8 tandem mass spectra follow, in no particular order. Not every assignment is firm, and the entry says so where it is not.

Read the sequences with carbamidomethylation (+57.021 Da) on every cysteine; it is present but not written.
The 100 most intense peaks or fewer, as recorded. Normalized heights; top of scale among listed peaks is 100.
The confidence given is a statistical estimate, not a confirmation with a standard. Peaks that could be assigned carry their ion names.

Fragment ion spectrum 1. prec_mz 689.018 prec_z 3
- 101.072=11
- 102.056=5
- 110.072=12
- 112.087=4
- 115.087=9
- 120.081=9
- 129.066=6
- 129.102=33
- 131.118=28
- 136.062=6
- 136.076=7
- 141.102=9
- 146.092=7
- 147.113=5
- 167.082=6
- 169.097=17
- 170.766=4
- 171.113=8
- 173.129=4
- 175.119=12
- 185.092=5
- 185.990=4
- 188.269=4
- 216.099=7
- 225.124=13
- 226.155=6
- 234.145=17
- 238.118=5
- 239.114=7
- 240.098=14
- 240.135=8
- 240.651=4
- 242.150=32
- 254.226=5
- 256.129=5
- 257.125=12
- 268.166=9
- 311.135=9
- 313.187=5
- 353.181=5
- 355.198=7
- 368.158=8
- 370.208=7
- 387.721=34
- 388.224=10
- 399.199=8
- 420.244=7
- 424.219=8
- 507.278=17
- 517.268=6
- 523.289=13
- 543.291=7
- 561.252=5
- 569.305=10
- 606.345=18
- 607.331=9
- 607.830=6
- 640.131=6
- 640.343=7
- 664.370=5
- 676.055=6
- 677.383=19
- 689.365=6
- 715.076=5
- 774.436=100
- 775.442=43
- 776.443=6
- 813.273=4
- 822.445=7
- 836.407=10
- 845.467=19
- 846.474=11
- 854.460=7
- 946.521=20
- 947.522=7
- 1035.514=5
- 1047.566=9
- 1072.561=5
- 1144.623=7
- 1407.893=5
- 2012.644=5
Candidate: no peptide assigned
Precursor neutral mass: 2064.032 Da

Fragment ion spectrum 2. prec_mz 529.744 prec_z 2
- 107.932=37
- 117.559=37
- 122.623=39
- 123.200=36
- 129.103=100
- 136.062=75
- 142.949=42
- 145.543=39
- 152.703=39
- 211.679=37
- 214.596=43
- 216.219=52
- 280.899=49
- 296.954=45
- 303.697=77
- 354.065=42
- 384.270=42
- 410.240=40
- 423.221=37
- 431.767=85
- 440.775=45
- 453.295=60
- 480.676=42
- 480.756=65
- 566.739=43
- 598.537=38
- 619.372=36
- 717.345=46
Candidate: not identified
Precursor neutral mass: 1057.473 Da

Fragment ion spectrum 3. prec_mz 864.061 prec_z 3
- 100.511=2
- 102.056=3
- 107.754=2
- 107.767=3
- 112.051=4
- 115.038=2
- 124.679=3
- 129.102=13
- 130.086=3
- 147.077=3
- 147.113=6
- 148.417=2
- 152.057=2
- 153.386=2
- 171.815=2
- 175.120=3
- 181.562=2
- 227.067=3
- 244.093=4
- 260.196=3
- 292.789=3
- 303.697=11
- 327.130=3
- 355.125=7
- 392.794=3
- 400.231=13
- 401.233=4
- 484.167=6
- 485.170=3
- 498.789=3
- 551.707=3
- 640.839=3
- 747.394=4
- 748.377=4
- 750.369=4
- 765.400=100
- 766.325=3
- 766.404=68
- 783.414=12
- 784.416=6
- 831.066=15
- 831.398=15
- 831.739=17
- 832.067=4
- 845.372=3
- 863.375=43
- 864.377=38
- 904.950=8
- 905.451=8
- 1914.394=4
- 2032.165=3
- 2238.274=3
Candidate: no reliable match
Precursor neutral mass: 2589.161 Da

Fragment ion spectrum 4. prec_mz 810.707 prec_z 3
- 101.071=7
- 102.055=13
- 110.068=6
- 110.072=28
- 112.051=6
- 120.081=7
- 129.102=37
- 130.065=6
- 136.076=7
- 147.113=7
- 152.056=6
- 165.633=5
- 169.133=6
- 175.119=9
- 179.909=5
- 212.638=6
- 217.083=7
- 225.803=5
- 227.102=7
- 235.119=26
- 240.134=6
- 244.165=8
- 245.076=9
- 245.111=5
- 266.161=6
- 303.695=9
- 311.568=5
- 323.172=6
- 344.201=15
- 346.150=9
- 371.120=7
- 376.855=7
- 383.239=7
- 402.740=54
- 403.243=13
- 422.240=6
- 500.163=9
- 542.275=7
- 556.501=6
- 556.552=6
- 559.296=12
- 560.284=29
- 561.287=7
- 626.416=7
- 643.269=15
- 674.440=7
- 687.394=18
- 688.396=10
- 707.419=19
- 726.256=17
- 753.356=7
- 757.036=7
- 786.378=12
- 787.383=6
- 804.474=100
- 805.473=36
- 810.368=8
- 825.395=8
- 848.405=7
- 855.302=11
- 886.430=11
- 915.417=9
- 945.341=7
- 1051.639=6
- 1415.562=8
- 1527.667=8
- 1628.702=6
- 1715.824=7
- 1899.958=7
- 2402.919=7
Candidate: no peptide assigned
Precursor neutral mass: 2429.099 Da

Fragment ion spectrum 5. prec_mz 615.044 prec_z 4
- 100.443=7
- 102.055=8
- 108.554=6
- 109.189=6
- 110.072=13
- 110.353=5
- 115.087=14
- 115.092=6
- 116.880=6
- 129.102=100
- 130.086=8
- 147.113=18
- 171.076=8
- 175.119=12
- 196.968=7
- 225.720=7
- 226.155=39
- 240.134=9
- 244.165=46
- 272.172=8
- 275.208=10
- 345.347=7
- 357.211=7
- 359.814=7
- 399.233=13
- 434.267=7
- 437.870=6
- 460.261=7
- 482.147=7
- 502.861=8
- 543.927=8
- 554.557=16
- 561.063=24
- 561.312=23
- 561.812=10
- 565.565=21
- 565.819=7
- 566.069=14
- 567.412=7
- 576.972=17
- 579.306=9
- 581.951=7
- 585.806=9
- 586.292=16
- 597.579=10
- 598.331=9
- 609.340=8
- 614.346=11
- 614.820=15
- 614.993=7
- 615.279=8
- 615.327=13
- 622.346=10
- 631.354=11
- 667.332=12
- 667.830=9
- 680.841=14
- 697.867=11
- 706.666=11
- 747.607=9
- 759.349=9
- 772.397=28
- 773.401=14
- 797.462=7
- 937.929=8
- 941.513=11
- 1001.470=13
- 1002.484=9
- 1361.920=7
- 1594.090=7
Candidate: no reliable match
Precursor neutral mass: 2456.147 Da

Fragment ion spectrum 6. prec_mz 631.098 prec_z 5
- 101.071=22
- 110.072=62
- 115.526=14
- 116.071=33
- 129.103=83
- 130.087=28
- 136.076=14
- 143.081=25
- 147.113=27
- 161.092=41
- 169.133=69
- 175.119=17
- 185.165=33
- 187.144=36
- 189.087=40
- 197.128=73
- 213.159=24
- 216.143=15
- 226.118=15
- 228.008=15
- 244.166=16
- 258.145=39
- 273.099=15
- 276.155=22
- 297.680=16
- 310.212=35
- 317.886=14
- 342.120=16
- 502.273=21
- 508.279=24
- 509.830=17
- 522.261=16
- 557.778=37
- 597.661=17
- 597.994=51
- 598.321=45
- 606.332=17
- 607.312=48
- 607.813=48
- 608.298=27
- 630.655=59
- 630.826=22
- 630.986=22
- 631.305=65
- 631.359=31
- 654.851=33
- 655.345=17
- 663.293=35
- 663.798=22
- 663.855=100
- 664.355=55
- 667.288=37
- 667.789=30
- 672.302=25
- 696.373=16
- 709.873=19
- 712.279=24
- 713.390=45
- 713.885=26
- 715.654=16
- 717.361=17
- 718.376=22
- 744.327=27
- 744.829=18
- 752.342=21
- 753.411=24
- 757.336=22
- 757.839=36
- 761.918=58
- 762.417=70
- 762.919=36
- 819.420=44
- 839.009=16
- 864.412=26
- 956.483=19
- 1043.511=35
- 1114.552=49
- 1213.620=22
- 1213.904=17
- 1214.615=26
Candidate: unknown
Precursor neutral mass: 3150.454 Da

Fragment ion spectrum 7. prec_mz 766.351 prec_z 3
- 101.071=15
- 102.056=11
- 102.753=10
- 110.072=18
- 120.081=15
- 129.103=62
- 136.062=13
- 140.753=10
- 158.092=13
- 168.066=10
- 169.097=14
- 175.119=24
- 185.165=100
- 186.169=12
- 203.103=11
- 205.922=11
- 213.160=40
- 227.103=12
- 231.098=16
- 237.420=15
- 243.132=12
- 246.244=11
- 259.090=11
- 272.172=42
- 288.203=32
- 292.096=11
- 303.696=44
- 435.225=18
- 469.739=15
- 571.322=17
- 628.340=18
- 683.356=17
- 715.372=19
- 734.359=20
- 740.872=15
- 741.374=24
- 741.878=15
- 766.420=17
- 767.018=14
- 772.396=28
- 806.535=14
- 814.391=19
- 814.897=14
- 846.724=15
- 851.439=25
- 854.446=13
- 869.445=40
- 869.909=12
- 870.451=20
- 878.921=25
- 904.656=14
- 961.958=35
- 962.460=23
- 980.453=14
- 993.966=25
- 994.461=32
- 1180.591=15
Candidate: no confident match
Precursor neutral mass: 2296.031 Da

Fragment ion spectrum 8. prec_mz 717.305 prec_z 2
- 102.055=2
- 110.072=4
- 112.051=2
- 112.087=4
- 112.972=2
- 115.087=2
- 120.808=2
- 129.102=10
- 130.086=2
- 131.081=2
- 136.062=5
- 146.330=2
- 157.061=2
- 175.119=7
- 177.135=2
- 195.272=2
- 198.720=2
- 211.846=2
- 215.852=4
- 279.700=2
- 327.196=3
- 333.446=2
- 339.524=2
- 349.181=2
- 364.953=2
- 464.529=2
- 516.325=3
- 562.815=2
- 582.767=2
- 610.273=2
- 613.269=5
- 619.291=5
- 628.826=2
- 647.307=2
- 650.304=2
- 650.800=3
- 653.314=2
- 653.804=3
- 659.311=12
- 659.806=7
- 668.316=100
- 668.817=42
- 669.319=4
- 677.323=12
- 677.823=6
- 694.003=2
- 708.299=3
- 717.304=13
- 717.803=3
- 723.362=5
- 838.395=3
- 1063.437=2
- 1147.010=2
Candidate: unidentified
Precursor neutral mass: 1432.595 Da

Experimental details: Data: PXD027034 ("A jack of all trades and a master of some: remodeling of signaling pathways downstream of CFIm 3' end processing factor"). Organism(s): Homo sapiens. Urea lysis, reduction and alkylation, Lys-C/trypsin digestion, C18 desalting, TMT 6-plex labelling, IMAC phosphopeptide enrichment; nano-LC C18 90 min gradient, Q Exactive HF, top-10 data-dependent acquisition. Mass spectrometer used: Q Exactive HF.